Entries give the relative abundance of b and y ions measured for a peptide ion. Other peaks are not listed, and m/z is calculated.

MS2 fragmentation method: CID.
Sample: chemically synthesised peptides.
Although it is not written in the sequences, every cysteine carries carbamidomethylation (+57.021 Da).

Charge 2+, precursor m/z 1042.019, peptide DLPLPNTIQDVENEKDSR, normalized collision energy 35
326.171;2% [b3]
377.178;2% [y3]
439.255;1% [b4]
505.273;4% [y4]
536.308;1% [b5]
546.252;1% [y9++]
610.281;1% [y10++]
634.315;2% [y5]
650.351;1% [b6]
717.347;1% [y12++]
748.358;9% [y6]
751.398;1% [b7]
774.368;1% [y13++]
822.895;93% [y14++]
864.483;3% [b8]
877.401;11% [y7]
879.437;7% [y15++]
911.447;1% [b16++]
927.963;100% [y16++]
954.963;1% [b17++]
976.469;21% [y8]
984.505;82% [y17++]
992.541;3% [b9]
1091.496;11% [y9]
1107.568;5% [b10]
1206.636;2% [b11]
1219.555;18% [y10]
1332.639;8% [y11]
1335.679;3% [b12]
1433.687;6% [y12]
1449.722;1% [b13]
1547.730;2% [y13]
1578.765;2% [b14]
1644.782;34% [y14]
1706.859;3% [b15]
1757.866;3% [y15]
1821.886;12% [b16]
1854.919;2% [y16]
1908.919;1% [b17]
1968.003;1% [y17]

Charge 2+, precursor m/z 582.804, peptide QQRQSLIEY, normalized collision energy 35
182.081;8% [y1]
257.124;1% [b2]
311.124;18% [y2]
314.662;1% [b5++]
371.204;4% [b6++]
413.226;3% [b3]
424.208;14% [y3]
427.746;10% [b7++]
454.745;1% [y7++]
492.267;100% [b8++]
518.775;1% [y8++]
537.292;2% [y4]
541.284;3% [b4]
624.324;1% [y5]
628.316;3% [b5]
741.400;20% [b6]
752.383;1% [y6]
854.484;67% [b7]
908.484;4% [y7]
983.527;3% [b8]
1036.542;1% [y8]

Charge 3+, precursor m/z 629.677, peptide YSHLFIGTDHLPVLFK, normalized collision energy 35
204.136;1% [y3++]
251.103;13% [b2]
251.126;13% [b4++]
294.181;7% [y2]
302.197;1% [y5++]
358.739;3% [y6++]
381.203;1% [b6++]
388.162;20% [b3]
407.265;4% [y3]
427.268;26% [y7++]
460.237;1% [b8++]
484.782;7% [y8++]
501.246;20% [b4]
506.334;3% [y4]
517.751;12% [b9++]
535.306;5% [y9++]
563.816;31% [y10++]
586.280;45% [b10++]
603.386;79% [y5]
620.358;28% [y11++]
642.822;14% [b11++]
648.314;7% [b5]
691.349;2% [b12++]
693.893;97% [y12++]
716.471;20% [y6]
740.883;24% [b13++]
750.435;100% [y13++]
761.398;13% [b6]
797.425;28% [b14++]
818.420;1% [b7]
818.964;59% [y14++]
853.529;14% [y7]
862.480;8% [y15++]
870.959;27% [b15++]
919.467;3% [b8]
968.556;3% [y8]
1034.494;14% [b9]
1069.604;1% [y9]
1126.625;3% [y10]
1171.553;1% [b10]
1239.710;1% [y11]
1284.637;1% [b11]
1386.778;1% [y12]
1480.758;1% [b13]

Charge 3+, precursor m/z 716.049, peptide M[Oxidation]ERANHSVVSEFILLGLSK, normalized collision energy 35
217.097;1% [b3++]
234.145;12% [y2]
259.171;1% [y5++]
277.085;2% [b2]
347.229;18% [y3]
372.255;8% [y7++]
378.166;27% [b6++]
404.250;58% [y4]
421.682;66% [b7++]
433.186;2% [b3]
471.217;62% [b8++]
504.223;5% [b4]
510.310;6% [y9++]
517.334;36% [y5]
520.751;100% [b9++]
564.267;22% [b10++]
603.361;16% [y11++]
618.266;19% [b5]
628.788;53% [b11++]
630.419;50% [y6]
652.895;8% [y12++]
696.411;21% [y13++]
702.322;84% [b12++]
743.503;47% [y7]
755.325;20% [b6]
758.864;35% [b13++]
815.406;94% [b14++]
821.962;9% [y15++]
842.357;16% [b7]
857.480;9% [y16++]
890.571;62% [y8]
900.459;68% [b16++]
935.531;17% [y17++]
941.426;11% [b8]
1000.517;36% [b18++]
1019.614;32% [y9]
1040.494;4% [b9]
1106.646;91% [y10]
1127.526;2% [b10]
1205.714;71% [y11]
1256.569;4% [b11]
1304.782;18% [y12]
1391.814;4% [y13]

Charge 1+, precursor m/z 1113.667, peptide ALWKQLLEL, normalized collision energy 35
371.208;2% [b3]
374.229;1% [y3]
487.313;1% [y4]
499.303;4% [b4]
615.371;1% [y5]
627.361;14% [b5]
740.445;26% [b6]
743.466;7% [y6]
853.529;59% [b7]
929.545;8% [y7]
982.572;100% [b8]
1042.630;1% [y8]

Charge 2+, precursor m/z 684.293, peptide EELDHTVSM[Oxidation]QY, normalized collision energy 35
259.092;6% [b2]
310.140;44% [y2]
363.159;26% [b6++]
372.177;1% [b3]
441.195;3% [y7++]
456.209;1% [b8++]
457.175;30% [y3]
487.203;2% [b4]
498.708;2% [y8++]
529.727;36% [b9++]
544.207;95% [y4]
555.250;7% [y9++]
593.756;85% [b10++]
619.772;3% [y10++]
624.262;7% [b5]
725.310;8% [b6]
744.323;6% [y6]
824.378;100% [b7]
881.382;6% [y7]
911.411;32% [b8]
996.409;9% [y8]
1058.446;55% [b9]
1109.493;10% [y9]
1186.505;9% [b10]
1238.536;1% [y10]

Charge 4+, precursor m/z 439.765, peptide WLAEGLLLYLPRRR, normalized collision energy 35
163.112;1% [y3+++]
166.114;1% [y2++]
175.119;3% [y1]
195.463;1% [y4+++]
233.158;1% [y5+++]
244.164;1% [y3++]
287.512;2% [y6+++]
292.691;3% [y4++]
300.171;6% [b2]
325.207;28% [y7+++]
331.220;1% [y2]
349.233;6% [y5++]
362.901;45% [y8+++]
371.208;3% [b3]
430.764;59% [y6++]
462.617;2% [y11+++]
486.296;40% [y12+++]
487.306;100% [y7++]
487.321;100% [y3]
500.250;1% [b4]
523.991;14% [y13+++]
527.980;3% [b13+++]
543.848;46% [y8++]
557.272;12% [b5]
584.374;1% [y4]
600.390;1% [y9++]
628.901;19% [y10++]
670.356;22% [b6]
693.422;6% [y11++]
713.416;1% [b12++]
728.941;1% [y12++]
783.440;12% [b7]
785.483;1% [y13++]
791.467;1% [b13++]
896.524;1% [b8]

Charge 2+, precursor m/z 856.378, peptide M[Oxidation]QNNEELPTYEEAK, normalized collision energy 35
276.101;3% [b2]
347.193;3% [y3]
390.144;2% [b3]
419.203;1% [y7++]
476.235;9% [y4]
504.187;3% [b4]
633.230;9% [b5]
639.298;5% [y5]
661.809;1% [y11++]
718.831;1% [y12++]
740.346;3% [y6]
762.272;10% [b6]
782.860;2% [y13++]
837.399;100% [y7]
875.356;15% [b7]
950.483;30% [y8]
972.409;1% [b8]
1073.457;2% [b9]
1079.526;17% [y9]
1208.568;10% [y10]
1236.520;5% [b10]
1322.611;8% [y11]
1365.563;3% [b11]
1436.654;10% [y12]
1494.605;3% [b12]
1564.713;1% [y13]
1565.642;2% [b13]

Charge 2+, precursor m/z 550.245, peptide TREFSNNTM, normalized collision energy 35
251.106;14% [y2]
258.156;6% [b2]
311.153;1% [b5++]
365.149;4% [y3]
368.175;1% [b6++]
387.199;3% [b3]
425.196;2% [b7++]
475.720;100% [b8++]
479.192;4% [y4]
534.267;19% [b4]
566.224;9% [y5]
621.299;7% [b5]
713.292;2% [y6]
735.342;10% [b6]
842.335;6% [y7]
849.385;23% [b7]
950.433;35% [b8]
998.436;1% [y8]

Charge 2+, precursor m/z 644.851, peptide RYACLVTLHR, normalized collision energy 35
312.178;6% [y2]
313.193;1% [y5++]
320.172;1% [b2]
382.200;7% [b6++]
391.209;3% [b3]
425.262;7% [y3]
432.723;7% [b7++]
449.750;3% [y7++]
489.266;4% [b8++]
526.310;13% [y4]
551.240;6% [b4]
557.795;14% [b9++]
566.800;18% [y9++]
625.378;13% [y5]
664.324;6% [b5]
738.462;11% [y6]
763.392;17% [b6]
864.440;14% [b7]
898.493;8% [y7]
969.530;19% [y8]
977.524;50% [b8]
1114.583;100% [b9]
1132.593;44% [y9]

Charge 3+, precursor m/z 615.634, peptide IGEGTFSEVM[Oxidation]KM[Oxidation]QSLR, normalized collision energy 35
171.113;1% [b2]
175.119;1% [y1]
252.150;1% [y4++]
288.203;1% [y2]
300.155;3% [b3]
325.668;1% [y5++]
357.177;2% [b4]
375.235;2% [y3]
389.716;2% [y6++]
458.225;2% [b5]
463.233;2% [y7++]
503.294;2% [y4]
512.768;5% [y8++]
577.289;6% [y9++]
598.287;3% [b11++]
605.293;2% [b6]
620.805;3% [y10++]
650.329;2% [y5]
671.805;1% [b12++]
692.325;1% [b7]
694.339;18% [y11++]
735.834;1% [b13++]
744.863;13% [y12++]
773.374;52% [y13++]
778.424;1% [y6]
779.350;1% [b14++]
821.368;1% [b8]
835.892;2% [b15++]
837.895;56% [y14++]
866.406;100% [y15++]
920.436;1% [b9]
925.459;1% [y7]
1024.528;1% [y8]
1067.471;1% [b10]
1153.570;1% [y9]
1195.566;1% [b11]
1240.602;1% [y10]

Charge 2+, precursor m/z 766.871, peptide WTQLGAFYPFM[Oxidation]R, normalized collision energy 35
288.134;2% [b2]
322.154;1% [y2]
416.193;9% [b3]
469.223;2% [y3]
474.226;1% [y7++]
529.277;14% [b4]
559.279;1% [y9++]
566.276;100% [y4]
586.298;7% [b5]
623.308;13% [y10++]
657.336;18% [b6]
673.832;5% [y11++]
729.339;64% [y5]
804.404;16% [b7]
876.407;55% [y6]
947.444;24% [y7]
967.467;38% [b8]
1004.466;69% [y8]
1064.520;2% [b9]
1117.550;24% [y9]
1211.588;1% [b10]
1245.609;7% [y10]
1346.656;2% [y11]
1358.624;3% [b11]